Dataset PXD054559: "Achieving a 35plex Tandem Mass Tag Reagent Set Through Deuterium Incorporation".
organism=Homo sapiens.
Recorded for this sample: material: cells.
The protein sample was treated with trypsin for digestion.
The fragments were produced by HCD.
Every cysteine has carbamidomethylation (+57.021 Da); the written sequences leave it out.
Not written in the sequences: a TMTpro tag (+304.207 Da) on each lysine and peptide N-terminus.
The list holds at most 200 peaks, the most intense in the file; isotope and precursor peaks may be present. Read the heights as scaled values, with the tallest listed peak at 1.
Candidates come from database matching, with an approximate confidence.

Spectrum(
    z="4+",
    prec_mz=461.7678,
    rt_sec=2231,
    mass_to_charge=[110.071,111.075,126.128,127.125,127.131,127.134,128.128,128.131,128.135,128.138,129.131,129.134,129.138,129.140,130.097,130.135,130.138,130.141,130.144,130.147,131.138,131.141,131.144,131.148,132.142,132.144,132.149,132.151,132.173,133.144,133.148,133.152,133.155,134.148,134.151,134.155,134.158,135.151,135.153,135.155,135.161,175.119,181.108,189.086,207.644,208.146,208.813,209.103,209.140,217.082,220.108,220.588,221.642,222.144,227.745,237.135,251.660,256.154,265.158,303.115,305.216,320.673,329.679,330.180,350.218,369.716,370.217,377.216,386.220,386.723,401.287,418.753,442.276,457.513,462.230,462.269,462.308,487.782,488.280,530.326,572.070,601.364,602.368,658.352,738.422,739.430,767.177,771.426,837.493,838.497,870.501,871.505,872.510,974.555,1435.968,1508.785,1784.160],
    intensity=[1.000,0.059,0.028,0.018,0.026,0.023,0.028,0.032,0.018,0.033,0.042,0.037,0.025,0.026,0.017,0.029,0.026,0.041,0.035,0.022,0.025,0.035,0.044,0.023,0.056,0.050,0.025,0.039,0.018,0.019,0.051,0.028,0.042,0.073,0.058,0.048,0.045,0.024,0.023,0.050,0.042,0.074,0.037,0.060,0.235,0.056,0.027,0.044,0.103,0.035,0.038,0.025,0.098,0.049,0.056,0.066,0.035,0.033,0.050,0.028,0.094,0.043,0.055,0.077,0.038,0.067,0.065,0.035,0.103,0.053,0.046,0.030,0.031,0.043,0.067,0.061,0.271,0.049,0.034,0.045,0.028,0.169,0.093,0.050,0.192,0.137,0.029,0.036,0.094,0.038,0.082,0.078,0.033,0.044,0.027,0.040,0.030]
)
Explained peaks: 110.07 [immonium H]; 111.08 [immonium H 13C]; 126.13 [reporter ion]; 127.13 [reporter ion]; 127.13 [reporter ion]; 127.13 [reporter ion]; 128.13 [reporter ion]; 128.13 [reporter ion]; 128.14 [reporter ion]; 128.14 [reporter ion]; 129.13 [reporter ion]; 129.13 [reporter ion]; 129.14 [reporter ion]; 129.14 [reporter ion]; 130.14 [reporter ion]; 130.14 [reporter ion]; 130.14 [reporter ion]; 130.14 [reporter ion]; 130.15 [reporter ion]; 131.14 [reporter ion]; 131.14 [reporter ion]; 131.14 [reporter ion]; 131.15 [reporter ion]; 132.14 [reporter ion]; 132.14 [reporter ion]; 132.15 [reporter ion]; 132.15 [reporter ion]; 133.14 [reporter ion]; 133.15 [reporter ion]; 133.15 [reporter ion]; 133.16 [reporter ion]; 134.15 [reporter ion]; 134.15 [reporter ion]; 134.16 [reporter ion]; 134.16 [reporter ion]; 135.15 [reporter ion]; 135.15 [reporter ion]; 135.16 [reporter ion]; 135.16 [reporter ion]; 175.12 [y(1)]; 181.11 [internal HA-CO]; 189.09 [internal SE-CO]; 209.10 [internal HA]; 209.14 [internal VH-CO]; 217.08 [internal SE]; 221.64 [b(1)(2+)]; 222.14 [b(1)(2+) 13C]; 237.14 [internal VH]; 256.15 [b(2)-H2O(2+)]; 265.16 [b(2)(2+)]; 305.22 [intact tag]; 320.67 [b(3)-H2O(2+)]; 329.68 [b(3)(2+)]; 350.22 [internal LVH]; 369.72 [y(6)(2+)]; 377.22 [b(4)-H2O(2+)]; 386.22 [b(4)(2+)]; 386.72 [b(4)(2+) 13C]; 401.29 [y(3)]; 442.28 [b(1)]; 457.51 [parent-NH3(4+)]; 487.78 [y(8)(2+)]; 488.28 [y(8)(2+) 13C]; 530.33 [y(4)]; 601.36 [y(5)]; 602.37 [y(5) 13C]; 658.35 [b(3)]; 738.42 [y(6)]; 739.43 [y(6) 13C]; 771.43 [b(4)]; 837.49 [y(7)]; 838.50 [y(7) 13C]; 870.50 [b(5)]; 871.51 [b(5) 13C]; 872.51 [b(5) 13C2]; 974.56 [y(8)]
Possible identities:
#1 HSELVHVHAELLR	0.99
Formula: C76[13C]7H135N23[15N]2O22 | Calculated mass: 1843.0389 Da | Precursor error: +1.7 ppm | Intensity explained: 79% | Bonds covered: 11 of 12 | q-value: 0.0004 | Residues the ladder does not order: none